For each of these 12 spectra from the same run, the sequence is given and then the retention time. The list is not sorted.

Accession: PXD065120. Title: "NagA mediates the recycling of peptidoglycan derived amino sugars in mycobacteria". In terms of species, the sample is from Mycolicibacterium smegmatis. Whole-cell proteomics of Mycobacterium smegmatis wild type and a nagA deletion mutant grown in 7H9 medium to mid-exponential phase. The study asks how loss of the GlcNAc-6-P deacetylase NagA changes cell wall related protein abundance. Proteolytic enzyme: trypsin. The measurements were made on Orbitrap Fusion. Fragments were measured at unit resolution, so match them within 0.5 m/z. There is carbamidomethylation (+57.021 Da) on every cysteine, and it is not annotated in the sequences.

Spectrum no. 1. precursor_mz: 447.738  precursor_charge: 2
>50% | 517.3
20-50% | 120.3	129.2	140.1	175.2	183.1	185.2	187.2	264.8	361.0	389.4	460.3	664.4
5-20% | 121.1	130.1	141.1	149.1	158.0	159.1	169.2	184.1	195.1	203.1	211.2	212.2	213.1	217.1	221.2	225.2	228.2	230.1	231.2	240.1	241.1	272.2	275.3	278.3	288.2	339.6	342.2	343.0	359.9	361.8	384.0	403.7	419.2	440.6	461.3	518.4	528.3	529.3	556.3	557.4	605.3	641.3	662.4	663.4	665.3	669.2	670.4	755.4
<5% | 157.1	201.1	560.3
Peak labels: y1 +R at 175.2, y2 +L at 288.2, y3 +T at 389.4, y4 +A at 460.3, y5 +G at 517.3, y6 +F at 664.4, b2 +ET at 231.2, y1-18 at 157.1, b2-18 at 213.1, a2 at 203.1, imm(F) at 120.3, y4 isotope at 461.3, y5 isotope at 518.4, y6 isotope at 665.3
Assignment: ETFGATLR
Estimated confidence: 99%
Not ruled out: nothing close
Recorded at 35.0 min

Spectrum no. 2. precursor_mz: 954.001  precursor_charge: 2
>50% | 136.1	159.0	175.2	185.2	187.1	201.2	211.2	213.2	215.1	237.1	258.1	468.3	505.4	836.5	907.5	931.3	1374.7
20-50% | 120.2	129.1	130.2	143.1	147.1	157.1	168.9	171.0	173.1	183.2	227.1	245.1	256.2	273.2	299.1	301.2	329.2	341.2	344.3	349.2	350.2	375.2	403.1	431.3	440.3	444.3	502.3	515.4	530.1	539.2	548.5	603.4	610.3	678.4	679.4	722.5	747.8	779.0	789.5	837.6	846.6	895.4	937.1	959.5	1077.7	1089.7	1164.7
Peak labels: y1 +K at 147.1, y3 +MA at 349.2, y6 +SEL at 678.4, y8 +AS at 836.5, y9 +A at 907.5, y11 +GI at 1077.7, y12 +S at 1164.7, y14 +PL at 1374.7, b2 +GL at 171.0, b4 +AS at 329.2, y4-18 at 444.3, b6-18 at 515.4, a2 at 143.1, imm(F) at 120.2
Assignment: GLASGFPLSGIAASSELMAK
Estimated confidence: 99%
Not ruled out: nothing close
Recorded at 100.7 min

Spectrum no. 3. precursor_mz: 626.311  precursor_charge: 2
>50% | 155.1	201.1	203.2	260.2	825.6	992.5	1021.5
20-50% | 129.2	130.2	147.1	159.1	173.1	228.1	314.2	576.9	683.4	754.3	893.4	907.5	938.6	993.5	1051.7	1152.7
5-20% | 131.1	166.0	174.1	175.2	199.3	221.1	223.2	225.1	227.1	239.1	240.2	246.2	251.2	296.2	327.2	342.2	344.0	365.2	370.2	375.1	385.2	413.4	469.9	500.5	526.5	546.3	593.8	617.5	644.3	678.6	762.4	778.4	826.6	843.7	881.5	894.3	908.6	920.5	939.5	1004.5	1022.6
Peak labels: y1 +K at 147.1, y2 +L at 260.2, y7 at 907.5, y8 +N at 1021.5, y9 +M at 1152.7, y9^2+ at 576.9, b8 at 992.5, y1-18 at 129.2, y8-17 at 1004.5, b3-18 at 327.2, a2 at 203.2, p-18^2+ at 617.5, y7 isotope at 908.6, b8 isotope at 993.5, y8 isotope at 1022.6
Assignment: VMNNDRFDLK
Estimated confidence: 99%
Not ruled out: nothing close
Recorded at 31.0 min

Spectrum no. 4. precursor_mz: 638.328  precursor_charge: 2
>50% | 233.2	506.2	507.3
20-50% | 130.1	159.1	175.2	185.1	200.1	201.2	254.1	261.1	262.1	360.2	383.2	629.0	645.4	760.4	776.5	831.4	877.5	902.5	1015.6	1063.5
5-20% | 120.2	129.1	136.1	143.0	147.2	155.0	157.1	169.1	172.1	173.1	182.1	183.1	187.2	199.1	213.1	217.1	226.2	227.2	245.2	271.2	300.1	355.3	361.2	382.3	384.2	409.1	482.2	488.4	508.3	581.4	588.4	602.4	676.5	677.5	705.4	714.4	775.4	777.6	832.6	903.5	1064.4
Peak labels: y1 +R at 175.2, y5 at 705.4, y6 +A at 776.5, y7 +T at 877.5, y8 +W at 1063.5, b2 +VI at 213.1, y1-18 at 157.1, imm(W) at 159.1, y6 isotope at 777.6, y8 isotope at 1064.4
Assignment: VIWTAQEWSR
Estimated confidence: 99%
Not ruled out: nothing close
Recorded at 63.2 min

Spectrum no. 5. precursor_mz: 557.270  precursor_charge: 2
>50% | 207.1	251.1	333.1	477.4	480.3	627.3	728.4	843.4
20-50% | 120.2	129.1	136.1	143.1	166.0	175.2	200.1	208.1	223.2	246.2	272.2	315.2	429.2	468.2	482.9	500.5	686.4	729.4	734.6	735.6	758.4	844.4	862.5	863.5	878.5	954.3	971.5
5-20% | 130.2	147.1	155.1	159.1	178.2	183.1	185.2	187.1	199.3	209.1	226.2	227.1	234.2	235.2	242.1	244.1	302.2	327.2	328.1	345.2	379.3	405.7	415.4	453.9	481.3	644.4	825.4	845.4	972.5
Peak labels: y1 +R at 175.2, y2 +A at 246.2, y3 +S at 333.1, y4 +F at 480.3, y5 +F at 627.3, y6 +T at 728.4, y7 +D at 843.4, y8 +Q at 971.5, b2 +AA at 143.1, y3-18 at 315.2, y7-18 at 825.4, imm(F) at 120.2, y4 isotope at 481.3, y6 isotope at 729.4, y7 isotope at 844.4, y8 isotope at 972.5
Assignment: AAQDTFFSAR
Estimated confidence: 99%
Not ruled out: nothing close
Recorded at 43.1 min

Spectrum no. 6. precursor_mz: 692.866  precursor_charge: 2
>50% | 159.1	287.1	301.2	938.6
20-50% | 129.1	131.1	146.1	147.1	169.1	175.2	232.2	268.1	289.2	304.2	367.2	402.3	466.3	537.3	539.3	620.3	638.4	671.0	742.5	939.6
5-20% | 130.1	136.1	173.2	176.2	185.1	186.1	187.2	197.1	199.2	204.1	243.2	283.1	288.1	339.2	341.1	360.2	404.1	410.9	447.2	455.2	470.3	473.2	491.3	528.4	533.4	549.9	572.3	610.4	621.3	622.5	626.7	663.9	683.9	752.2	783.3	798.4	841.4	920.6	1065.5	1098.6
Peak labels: y1 +K at 147.1, y2 +G at 204.1, y3 +P at 301.2, y4 +T at 402.3, y5 +A at 473.2, y6 +V at 572.3, y8 +AV at 742.5, y9 +V at 841.4, y10 +P at 938.6, y11 +C at 1098.6, y11^2+ at 549.9, b2 +SA at 159.1, b3 +Q at 287.1, b4 +C at 447.2, y1-18 at 129.1, y3-18 at 283.1, a2 at 131.1, p-18^2+ at 683.9, y10 isotope at 939.6
Assignment: SAQCPVAVVATPGK
Estimated confidence: 99%
Not ruled out: nothing close
Recorded at 36.3 min

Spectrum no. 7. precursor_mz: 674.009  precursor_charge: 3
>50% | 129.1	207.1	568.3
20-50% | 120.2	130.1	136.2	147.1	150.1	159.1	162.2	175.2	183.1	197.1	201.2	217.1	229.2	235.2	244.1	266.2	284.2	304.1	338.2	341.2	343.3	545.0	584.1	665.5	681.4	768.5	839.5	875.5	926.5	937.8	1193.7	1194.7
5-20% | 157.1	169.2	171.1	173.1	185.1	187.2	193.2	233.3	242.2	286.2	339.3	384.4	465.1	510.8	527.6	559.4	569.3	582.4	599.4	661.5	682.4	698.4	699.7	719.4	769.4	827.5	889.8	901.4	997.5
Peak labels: y1 +K at 147.1, y2 +H at 284.2, y5 +GQV at 568.3, y6 +I at 681.4, y7 +S at 768.5, y8 +A at 839.5, y9 +S at 926.5, y10 +A at 997.5, y12 +PV at 1193.7, y14^2+ +DK at 719.4, b2 +FS at 235.2, b5 +SFD at 584.1, b7 +DK at 827.5, b18^2+ at 937.8, y1-18 at 129.1, y2-18 at 266.2, b2-18 at 217.1, b3-18 at 304.1, b11-18^2+ at 582.4, a2 at 207.1, y13^2+ or b13-18^2+ at 661.5, imm(F) at 120.2, y5 isotope at 569.3, y7 isotope at 769.4, y12 isotope at 1194.7
Assignment: FSSFDDKPVASASIGQVHK
Estimated confidence: 99%
Not ruled out: nothing close
Recorded at 38.9 min

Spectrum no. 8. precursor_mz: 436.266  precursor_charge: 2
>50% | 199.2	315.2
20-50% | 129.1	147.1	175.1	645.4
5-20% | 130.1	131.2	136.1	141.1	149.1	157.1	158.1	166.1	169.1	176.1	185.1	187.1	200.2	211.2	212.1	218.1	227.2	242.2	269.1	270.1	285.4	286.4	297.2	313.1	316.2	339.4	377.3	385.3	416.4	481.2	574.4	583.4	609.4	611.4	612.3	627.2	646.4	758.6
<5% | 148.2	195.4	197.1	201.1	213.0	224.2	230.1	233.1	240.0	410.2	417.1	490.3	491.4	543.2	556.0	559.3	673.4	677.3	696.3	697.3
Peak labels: y1 +K at 147.1, y2 +A at 218.1, y3 +P at 315.2, y4 +T at 416.4, y6 +GT at 574.4, y7 +A at 645.4, b2 +LI at 227.2, y1-18 at 129.1, y3-18 at 297.2, a2 at 199.2, y7 isotope at 646.4
Assignment: LIAGTTPAK
Estimated confidence: 99%
Not ruled out: nothing close
Recorded at 23.9 min

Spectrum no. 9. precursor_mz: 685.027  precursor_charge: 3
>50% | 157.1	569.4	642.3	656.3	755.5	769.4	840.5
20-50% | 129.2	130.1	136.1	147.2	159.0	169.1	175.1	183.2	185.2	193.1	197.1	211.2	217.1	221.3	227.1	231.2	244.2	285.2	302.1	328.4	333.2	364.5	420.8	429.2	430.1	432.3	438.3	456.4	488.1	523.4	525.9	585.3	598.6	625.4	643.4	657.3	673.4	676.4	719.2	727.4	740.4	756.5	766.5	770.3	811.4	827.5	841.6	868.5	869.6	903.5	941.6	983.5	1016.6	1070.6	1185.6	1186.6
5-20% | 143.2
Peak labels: y1 +R at 175.1, y3 +GT at 333.2, y4 +V at 432.3, y5 +H at 569.4, y5^2+ at 285.2, y6 +S at 656.3, y7 +L at 769.4, y8 +A at 840.5, y8^2+ at 420.8, y10 +TE at 1070.6, y11 +D at 1185.6, b5 at 585.3, b6 +G at 642.3, b7 +I at 755.5, b8 +L at 868.5, b9 +D at 983.5, b15^2+ at 811.4, y1-18 at 157.1, b2-17 at 211.2, b4-18 at 438.3, b6-17 at 625.4, a1 at 129.2, b6 isotope at 643.4, y6 isotope at 657.3, b7 isotope at 756.5, y7 isotope at 770.3, y8 isotope at 841.6, y11 isotope at 1186.6
Assignment: RAVEEGILDTEALSHVGTR
Estimated confidence: 99%
Not ruled out: nothing close
Recorded at 52.8 min

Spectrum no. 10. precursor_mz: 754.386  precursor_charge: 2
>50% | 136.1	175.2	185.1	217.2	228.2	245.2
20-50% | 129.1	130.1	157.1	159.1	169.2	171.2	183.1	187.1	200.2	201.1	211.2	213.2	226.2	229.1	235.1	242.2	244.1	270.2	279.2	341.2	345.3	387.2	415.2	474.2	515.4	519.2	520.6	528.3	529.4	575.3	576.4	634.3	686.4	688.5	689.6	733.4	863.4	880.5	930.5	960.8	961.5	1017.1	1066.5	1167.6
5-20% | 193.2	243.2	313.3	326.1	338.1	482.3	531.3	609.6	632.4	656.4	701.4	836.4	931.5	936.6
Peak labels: y4 at 519.2, y5 +D at 634.3, y6 +V at 733.4, y7 +F at 880.5, y9 +SV at 1066.5, y10 +T at 1167.6, b2 +IN at 228.2, b3 +L at 341.2, y1-18 at 129.1, y3-17 at 387.2, b2-17 at 211.2, a2 at 200.2, a3 at 313.3
Assignment: INLTSVFVDDQEK
Estimated confidence: 99%
Not ruled out: nothing close
Recorded at 77.3 min

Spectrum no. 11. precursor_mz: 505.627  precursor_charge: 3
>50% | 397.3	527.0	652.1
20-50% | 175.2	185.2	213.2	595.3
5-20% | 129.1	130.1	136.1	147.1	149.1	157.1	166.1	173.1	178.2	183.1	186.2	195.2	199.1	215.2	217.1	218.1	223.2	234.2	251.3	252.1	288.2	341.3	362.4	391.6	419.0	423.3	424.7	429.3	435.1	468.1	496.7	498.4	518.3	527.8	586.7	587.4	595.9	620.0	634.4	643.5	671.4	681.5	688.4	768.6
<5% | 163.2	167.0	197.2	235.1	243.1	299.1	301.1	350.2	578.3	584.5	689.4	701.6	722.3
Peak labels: y1 +R at 175.2, y6 at 688.4, y10^2+ at 527.0, y11^2+ +H at 595.3, y11^3+ at 397.3, y12^2+ +L at 652.1, y13^2+ +V at 701.6, y13^3+ at 468.1, b2 +LV at 213.2, a2 at 185.2, y9^2+ or b10-18^2+ at 498.4, y6 isotope at 689.4
Assignment: LVLHGGHISVNGRR
Estimated confidence: 99%
Not ruled out: nothing close
Recorded at 24.7 min

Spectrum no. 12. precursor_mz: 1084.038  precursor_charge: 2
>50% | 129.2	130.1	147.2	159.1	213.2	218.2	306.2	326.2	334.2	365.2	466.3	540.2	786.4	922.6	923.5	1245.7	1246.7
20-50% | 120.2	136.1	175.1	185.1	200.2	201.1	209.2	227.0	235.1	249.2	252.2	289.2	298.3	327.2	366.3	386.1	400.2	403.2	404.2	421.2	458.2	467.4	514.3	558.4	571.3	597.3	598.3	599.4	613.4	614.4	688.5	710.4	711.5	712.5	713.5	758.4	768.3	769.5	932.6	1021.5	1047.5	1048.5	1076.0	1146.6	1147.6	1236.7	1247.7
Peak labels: y1 +K at 147.2, y2 +A at 218.2, y3 +F at 365.2, y4 +T at 466.3, y5 +M at 597.3, y6 +L at 710.4, y8 +PD at 922.6, y9 +V at 1021.5, b2 +WF at 334.2, b3 +S at 421.2, b8 at 1047.5, b9 +V at 1146.6, b10 +V at 1245.7, b3-18 at 403.2, b6-17 at 768.3, a2 at 306.2, imm(F) at 120.2, b10 isotope at 1246.7
Assignment: WFSINHFDVVPDLMTFAK
Estimated confidence: 99%
Not ruled out: nothing close
Recorded at 105.2 min